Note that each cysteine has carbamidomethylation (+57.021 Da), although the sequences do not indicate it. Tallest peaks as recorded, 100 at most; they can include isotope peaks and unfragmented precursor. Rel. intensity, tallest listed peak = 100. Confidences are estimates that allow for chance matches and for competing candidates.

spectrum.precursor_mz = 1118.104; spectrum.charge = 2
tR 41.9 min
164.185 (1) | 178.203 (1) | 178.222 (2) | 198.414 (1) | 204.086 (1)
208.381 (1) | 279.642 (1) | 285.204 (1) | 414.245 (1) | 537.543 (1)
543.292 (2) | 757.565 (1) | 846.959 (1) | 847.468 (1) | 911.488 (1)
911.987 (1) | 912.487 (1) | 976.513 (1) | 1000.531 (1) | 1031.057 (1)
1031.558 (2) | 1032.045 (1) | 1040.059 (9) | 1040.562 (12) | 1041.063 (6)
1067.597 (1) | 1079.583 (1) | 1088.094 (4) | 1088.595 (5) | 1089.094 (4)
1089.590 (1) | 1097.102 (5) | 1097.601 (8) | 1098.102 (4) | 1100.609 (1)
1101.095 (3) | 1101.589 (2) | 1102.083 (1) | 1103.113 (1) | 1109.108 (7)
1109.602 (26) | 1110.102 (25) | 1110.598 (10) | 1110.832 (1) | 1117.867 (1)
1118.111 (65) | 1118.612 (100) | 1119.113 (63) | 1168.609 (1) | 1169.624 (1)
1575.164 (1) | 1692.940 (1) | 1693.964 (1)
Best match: KREEAPSLRPAPPPISGGGYR, probability 0.90
Theoretical neutral mass: 2234.1920 Da
Share of listed intensity explained: 80%
Bond coverage: 7 of 20
Precursor neutral mass: 2234.193 Da
Residues the ladder does not order: K1-R2, A5-L8, P10-A11, P12-Y20
Ions assigned:
- prec^2 iso1, 1118.612
- prec^2, 1118.111
- prec^2 iso2, 1119.113
- prec-17^2, 1109.602
- prec-17^2 iso1, 1110.102
- prec-17^2 iso2, 1110.598
- prec-18^2, 1109.108
- b4, 543.292
- y12, 1168.609
- y10, 1000.531
- b9, 1067.597
- b18-18^2, 911.987
- b3, 414.245
- y17, 1692.940
- b8, 911.488
- b2, 285.204
- b20^2, 1031.057
- y17^2 iso1, 847.468
- y17^2, 846.959
- b18-18^2 iso1, 912.487

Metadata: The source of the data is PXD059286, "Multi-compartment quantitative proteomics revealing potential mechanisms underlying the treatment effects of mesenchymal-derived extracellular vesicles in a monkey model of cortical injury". The biological material was derived from Macaca mulatta. Recorded for this sample: material: depleted plasma; health: cortical injury of primary motor cortex; time: 14 days after injury (before second infusion). The protein sample was treated with trypsin for digestion. Note that the data were acquired on Orbitrap Fusion Lumos with HCD fragmentation.